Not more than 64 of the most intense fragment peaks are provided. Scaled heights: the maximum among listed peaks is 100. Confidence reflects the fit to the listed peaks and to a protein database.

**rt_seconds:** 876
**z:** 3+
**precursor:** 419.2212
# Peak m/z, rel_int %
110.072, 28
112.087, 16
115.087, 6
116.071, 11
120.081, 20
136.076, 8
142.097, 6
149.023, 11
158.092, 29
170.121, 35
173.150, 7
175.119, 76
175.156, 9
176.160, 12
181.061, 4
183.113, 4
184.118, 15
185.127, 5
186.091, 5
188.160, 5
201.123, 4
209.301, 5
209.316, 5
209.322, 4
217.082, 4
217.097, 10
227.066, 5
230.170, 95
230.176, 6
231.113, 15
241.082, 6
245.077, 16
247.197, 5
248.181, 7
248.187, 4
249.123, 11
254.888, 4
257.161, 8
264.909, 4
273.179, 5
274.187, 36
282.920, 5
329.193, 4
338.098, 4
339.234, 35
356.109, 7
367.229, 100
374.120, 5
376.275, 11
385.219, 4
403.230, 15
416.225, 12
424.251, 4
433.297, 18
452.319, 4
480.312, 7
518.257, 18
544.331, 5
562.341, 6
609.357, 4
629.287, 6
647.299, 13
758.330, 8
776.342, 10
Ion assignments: 367.229 = b1, 230.170 = tag ion, 175.119 = y1, 274.187 = y2, 339.234 = a1, 158.092 = y1-NH3, 110.072 = Imm-H, 518.257 = y4, 112.087 = Imm-R-NH3, 245.077 = internal-ED, 403.230 = y3, 184.118 = b1²⁺, 647.299 = y5, 776.342 = y6, 758.330 = y6-H2O, 257.161 = y2-NH3, 480.312 = b2, 356.109 = internal-EED-H2O, 629.287 = y5-H2O, 227.066 = internal-ED-H2O, 374.120 = internal-EED, 452.319 = a2, 385.219 = y3-H2O, 217.082 = internal-ED-CO, 609.357 = b3
Candidate sequences:
1. [+229.1629]-HIEEDEVR	0.99
Chemical formula: C50[13C]4H87N14[15N]O19
Calculated monoisotopic mass: 1254.6407 Da
Precursor mass error: +0.8 ppm
Cleavages seen: 7 of 7
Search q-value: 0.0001
Measured neutral mass: 1254.642 Da
Residues whose order the peaks leave open: none

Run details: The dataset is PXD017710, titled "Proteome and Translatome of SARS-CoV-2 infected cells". The sample was taken from Homo sapiens. Enzyme used for proteolysis: trypsin. Instrument and fragmentation method: Q Exactive HF, HCD.